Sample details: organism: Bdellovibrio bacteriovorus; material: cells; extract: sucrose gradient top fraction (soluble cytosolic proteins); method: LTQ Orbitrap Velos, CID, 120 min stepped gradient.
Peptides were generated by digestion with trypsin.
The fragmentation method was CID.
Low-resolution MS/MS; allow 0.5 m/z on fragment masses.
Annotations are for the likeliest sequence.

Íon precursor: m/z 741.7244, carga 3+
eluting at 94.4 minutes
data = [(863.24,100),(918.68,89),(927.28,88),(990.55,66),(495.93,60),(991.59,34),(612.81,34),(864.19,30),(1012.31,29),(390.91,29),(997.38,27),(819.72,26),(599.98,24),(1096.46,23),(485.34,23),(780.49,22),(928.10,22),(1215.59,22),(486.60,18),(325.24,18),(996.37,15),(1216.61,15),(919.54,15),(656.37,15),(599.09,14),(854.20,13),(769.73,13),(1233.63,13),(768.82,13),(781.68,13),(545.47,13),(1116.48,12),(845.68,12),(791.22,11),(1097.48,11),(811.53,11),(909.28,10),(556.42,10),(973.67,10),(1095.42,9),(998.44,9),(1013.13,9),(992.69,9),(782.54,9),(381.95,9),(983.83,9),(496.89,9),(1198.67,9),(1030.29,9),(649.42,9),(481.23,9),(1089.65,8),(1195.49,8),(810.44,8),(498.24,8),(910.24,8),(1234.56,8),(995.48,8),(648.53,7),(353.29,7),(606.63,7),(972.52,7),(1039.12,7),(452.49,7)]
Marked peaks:
y5: 485.34
y6 +A: 556.42
y8 +HS: 780.49
y8^2: 390.91
y10 +PL: 990.55
y10^2: 495.93
y11 +V: 1089.65
y11^2: 545.47
y14^2 +FHY: 768.82
y15^2 +T: 819.72
y16^2 +S: 863.24
y17^2 +Q: 927.28
y18^2 +I: 983.83
y19^2 +G: 1012.31
b11: 1233.63
b14^2 +PLH: 791.22
b17^2 +SAP: 918.68
b17^3: 612.81
y10-18: 972.52
b4-18: 353.29
b5-18: 481.23
y8 13C: 781.68
y10 13C: 991.59
b11 13C: 1234.56
Call: EAGIQSTFHYVPLHSAPAGLK
Confidence: 0.99
Modified residues: none
Monoisotopic mass: 2222.1484 Da
Precursor mass error: +1.3 ppm
Intensity explained: 59%
Cleavages seen: 13 of 20
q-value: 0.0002
Organism: Bdellovibrio bacteriovorus
Observed mass: 2222.151 Da
Stretches of unproven order: E1-A2, F8-Y10, P12-L13, A18-K21